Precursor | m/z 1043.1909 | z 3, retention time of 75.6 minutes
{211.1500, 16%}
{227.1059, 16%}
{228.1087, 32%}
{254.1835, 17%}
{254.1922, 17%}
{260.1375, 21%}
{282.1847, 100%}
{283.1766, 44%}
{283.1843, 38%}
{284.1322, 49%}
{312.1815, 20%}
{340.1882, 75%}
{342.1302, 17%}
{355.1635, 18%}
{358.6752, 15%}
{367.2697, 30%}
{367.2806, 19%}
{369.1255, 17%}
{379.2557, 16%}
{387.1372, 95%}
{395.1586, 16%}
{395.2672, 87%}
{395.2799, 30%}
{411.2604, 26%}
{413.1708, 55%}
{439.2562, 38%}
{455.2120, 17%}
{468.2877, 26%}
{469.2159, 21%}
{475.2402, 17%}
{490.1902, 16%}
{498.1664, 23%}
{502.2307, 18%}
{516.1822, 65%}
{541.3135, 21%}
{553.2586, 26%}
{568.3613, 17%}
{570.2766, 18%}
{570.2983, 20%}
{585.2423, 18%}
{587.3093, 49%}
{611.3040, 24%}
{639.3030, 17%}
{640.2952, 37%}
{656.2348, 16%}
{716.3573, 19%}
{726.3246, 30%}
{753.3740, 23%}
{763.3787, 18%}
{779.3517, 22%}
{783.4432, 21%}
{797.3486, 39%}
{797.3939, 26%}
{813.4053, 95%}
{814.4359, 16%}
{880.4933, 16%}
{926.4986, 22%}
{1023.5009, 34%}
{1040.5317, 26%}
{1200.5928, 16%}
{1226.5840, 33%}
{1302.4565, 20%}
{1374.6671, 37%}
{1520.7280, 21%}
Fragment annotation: 312.1815 (y2) | 587.3093 (y4) | 716.3573 (y5) | 358.6752 (y5 2+) | 813.4053 (y6) | 926.4986 (y7) | 1040.5317 (y8) | 1226.5840 (y10) | 1520.7280 (y12) | 387.1372 (b4) | 516.1822 (b5) | 726.3246 (b7) | 797.3486 (b8) | 570.2766 (y4-NH3) | 1023.5009 (y8-NH3) | 369.1255 (b4-H2O) | 498.1664 (b5-H2O) | 779.3517 (b8-H2O) | 282.1847 (int(PLA)) | 340.1882 (int(EPL)) | 342.1302 (int(DEP)) | 355.1635 (int(PEQ)) | 395.2672 (int(PLAI)) | 413.1708 (int(PADE)) | 439.2562 (int(PEIV)) | 468.2877 (int(KPEI)) | 502.2307 (int(PEQF))
ID: CPADEPLAIMKPEIVFFGENLPEQFHR (90%)
Modifications: none; Elemental formula: C143H215N35O40S2; Calculated mass: 3126.5307 Da; Precursor error: +6.4 ppm; Explained intensity: 56%; Bond coverage: 12 of 26; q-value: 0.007; Protein: NAD-dependent protein deacetylase sirtuin-1 (SIRT1, Q96EB6); Species: Homo sapiens; Neutral mass: 3126.551 Da; Order not fixed by the main ion series: C1-D4, P6-L7, I9-V15, G18-E19, Q24-F25, H26-R27

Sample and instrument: The sample comes from Homo sapiens. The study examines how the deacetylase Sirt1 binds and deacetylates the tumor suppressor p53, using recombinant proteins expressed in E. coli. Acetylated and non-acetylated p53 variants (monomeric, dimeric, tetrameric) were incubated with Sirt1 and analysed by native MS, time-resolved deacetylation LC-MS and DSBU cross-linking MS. Recorded for this sample: material: recombinant Sirt1; treatment: DSBU cross-linking; extract: AspN and trypsin digest. The digestion used trypsin.